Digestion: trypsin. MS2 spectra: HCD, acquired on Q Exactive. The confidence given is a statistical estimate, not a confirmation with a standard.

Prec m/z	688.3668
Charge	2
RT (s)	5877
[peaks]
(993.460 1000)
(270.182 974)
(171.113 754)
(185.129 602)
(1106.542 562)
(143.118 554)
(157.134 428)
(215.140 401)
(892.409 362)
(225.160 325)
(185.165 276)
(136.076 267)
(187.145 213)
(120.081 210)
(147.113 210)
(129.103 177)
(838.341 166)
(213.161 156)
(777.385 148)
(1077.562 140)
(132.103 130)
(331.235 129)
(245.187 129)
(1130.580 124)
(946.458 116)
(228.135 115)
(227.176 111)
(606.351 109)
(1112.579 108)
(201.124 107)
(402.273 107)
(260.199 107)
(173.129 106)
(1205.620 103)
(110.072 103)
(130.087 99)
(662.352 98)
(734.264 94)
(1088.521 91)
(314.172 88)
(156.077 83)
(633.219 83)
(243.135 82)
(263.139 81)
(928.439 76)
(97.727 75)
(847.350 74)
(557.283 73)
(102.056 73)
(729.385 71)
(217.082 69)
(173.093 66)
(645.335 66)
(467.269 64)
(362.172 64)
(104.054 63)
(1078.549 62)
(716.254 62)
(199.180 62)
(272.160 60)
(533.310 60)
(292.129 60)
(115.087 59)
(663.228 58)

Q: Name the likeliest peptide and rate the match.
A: GLVLTDDEMAAIK (confident)

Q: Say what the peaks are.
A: y9 at 993.460 | b3 at 270.182 | b2 at 171.113 | internal-AI at 185.129 | y10 at 1106.542 | a2 at 143.118 | internal-AI-CO at 157.134 | internal-LT at 215.140 | y8 at 892.409 | internal-LV-CO at 185.165 | internal-LT-CO at 187.145 | y1 at 147.113 | y1-H2O at 129.103 | internal-LV at 213.161 | y7 at 777.385 | y3 at 331.235 | y4 at 402.273 | y2 at 260.199 | y11 at 1205.620 | y1-NH3 at 130.087 | y6 at 662.352 | immonium E at 102.056 | internal-TD at 217.082 | y6-NH3 at 645.335 | immonium M at 104.054 | y5 at 533.310

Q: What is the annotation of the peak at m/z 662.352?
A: The ion at m/z 662.352 is y6, corresponding to the last 6 residues (EMAAIK), charge 1+.

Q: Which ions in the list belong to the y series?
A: y1, y2, y3, y4, y5, y6, y7, y8, y9, y10 and y11.

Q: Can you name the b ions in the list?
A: b2 and b3.

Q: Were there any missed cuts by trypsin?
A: There are none.